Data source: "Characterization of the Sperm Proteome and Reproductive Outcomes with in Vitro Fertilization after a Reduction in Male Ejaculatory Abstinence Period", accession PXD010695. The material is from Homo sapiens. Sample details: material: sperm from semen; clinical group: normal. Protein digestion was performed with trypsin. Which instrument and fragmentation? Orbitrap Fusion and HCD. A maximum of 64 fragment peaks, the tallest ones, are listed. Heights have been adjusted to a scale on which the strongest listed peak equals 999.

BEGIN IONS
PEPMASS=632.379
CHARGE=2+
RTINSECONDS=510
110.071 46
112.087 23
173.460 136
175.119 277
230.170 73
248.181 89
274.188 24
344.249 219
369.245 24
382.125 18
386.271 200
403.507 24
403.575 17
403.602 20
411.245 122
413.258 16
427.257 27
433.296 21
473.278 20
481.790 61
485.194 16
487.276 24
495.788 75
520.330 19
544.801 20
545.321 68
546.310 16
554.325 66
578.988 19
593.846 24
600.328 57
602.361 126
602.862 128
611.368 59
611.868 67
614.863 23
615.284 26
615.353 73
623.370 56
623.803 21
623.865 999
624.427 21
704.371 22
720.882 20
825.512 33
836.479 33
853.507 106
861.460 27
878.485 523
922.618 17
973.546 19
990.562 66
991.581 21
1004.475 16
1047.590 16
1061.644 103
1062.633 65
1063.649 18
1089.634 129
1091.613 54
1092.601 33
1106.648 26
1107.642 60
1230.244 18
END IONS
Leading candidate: (+229.16)-RPLQEHVR 0.85; or other 0.15
Mods: a TMT 6/10/11-plex tag on the N-terminus | Formula: C52[13C]4H95N18[15N]O14 | Calculated mass: 1262.7410 Da | Matched intensity: 63% | Cleavages seen: 4 of 7 | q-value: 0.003 | From protein: Agrin (AGRN, O00468) | Location: 1239-1246 | Species: Homo sapiens | Measured neutral mass: 1262.743 Da
Annotation: 623.865 = p-NH3++; 878.485 = y7; 175.119 = y1; 386.271 = b1; 1089.634 = b7; 411.245 = y3; 853.507 = b5; 1061.644 = a7; 495.788 = b6++; 230.170 = cleaved tag; 545.321 = b7++; 990.562 = b6; 623.370 = p-H2O++; 110.071 = Imm-H; 836.479 = b5-NH3; 825.512 = a5; 427.257 = b5++; 861.460 = y7-NH3; 487.276 = b6-NH3++; 274.188 = y2; 112.087 = Imm-R-NH3; 704.371 = int PLQEHV; 973.546 = b6-NH3